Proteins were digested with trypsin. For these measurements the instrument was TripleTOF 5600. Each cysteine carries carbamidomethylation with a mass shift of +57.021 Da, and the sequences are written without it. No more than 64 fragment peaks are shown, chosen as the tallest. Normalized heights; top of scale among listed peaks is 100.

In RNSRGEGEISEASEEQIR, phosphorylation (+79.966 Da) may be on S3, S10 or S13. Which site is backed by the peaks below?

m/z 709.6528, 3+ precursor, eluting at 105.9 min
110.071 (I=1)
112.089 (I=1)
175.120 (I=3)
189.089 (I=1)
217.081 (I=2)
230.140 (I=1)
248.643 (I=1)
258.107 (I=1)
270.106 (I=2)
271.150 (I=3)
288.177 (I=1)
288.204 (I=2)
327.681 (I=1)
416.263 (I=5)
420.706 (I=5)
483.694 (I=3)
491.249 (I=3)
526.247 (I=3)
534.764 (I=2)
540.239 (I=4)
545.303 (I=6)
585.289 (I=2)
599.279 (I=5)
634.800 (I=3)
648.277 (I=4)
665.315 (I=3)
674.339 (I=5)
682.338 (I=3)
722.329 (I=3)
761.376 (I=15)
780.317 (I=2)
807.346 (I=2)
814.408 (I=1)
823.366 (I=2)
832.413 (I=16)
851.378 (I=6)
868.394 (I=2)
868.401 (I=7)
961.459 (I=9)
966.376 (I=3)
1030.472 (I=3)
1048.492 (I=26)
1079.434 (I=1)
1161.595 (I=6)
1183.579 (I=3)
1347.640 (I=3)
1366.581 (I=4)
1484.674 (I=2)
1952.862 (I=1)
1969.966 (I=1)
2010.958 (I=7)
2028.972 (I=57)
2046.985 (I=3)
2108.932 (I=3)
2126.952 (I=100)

The assignment to S3 agrees with b9++ at 540.239, y9 at 1048.492 and y10 at 1161.595, while the assignment to S10 does not. The signal assigned to y6 at 761.376, y7 at 832.413 and y9 at 1048.492 is compatible with S3 and not with S13. S3 carries the modification: RNS(ph)RGEGEISEASEEQIR.

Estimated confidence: 99%
What each peak is:
- 2126.952: parent
- 1048.492: y9
- 832.413: y7
- 761.376: y6
- 961.459: y8
- 868.401: b8-H3PO4
- 1161.595: y10
- 545.303: y4
- 674.339: y5
- 416.263: y3
- 599.279: b11-H3PO4++
- 1366.581: b12
- 540.239: b9++
- 648.277: b11++
- 483.694: b8++
- 1347.640: y12
- 634.800: b12-H3PO4++
- 175.120: y1
- 491.249: b9-H3PO4++
- 271.150: b2
- 966.376: b8
- 1030.472: y9-H2O
- 665.315: y12-H2O++
- 682.338: b6-H3PO4
- 217.081: int SE
- 780.317: b6
- 807.346: b15-H3PO4++
- 1484.674: b14-H3PO4
- 288.204: y2
- 534.764: b10-H3PO4++
- 814.408: y7-H2O
- 189.089: int SE-CO
- 248.643: b4-H3PO4++
- 258.107: int EQ
- 1952.862: b17